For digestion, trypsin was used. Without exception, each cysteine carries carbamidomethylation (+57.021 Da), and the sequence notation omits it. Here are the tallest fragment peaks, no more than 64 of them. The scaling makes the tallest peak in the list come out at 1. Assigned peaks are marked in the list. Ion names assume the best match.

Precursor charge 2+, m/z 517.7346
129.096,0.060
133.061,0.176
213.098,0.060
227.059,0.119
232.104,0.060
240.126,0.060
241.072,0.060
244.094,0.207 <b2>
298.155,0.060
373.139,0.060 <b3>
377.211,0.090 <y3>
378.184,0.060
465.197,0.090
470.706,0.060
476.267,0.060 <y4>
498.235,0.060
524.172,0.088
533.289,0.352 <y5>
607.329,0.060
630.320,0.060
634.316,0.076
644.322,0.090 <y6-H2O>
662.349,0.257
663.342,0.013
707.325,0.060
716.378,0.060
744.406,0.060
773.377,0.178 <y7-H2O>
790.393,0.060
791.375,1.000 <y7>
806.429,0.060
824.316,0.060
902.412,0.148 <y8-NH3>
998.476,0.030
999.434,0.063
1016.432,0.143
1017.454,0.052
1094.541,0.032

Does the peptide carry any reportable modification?
Negative.

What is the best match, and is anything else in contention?
DQEEGVTEK (prob. 0.99)

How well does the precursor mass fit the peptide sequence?
The calculated m/z comes out at 517.7355, for an error of -1.7 ppm.

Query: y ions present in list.
y3, y4, y5 and y7.

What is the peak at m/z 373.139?
m/z 373.139 corresponds to b3, i.e. the first 3 residues (DQE), charge 1+.

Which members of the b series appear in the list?
b2 and b3.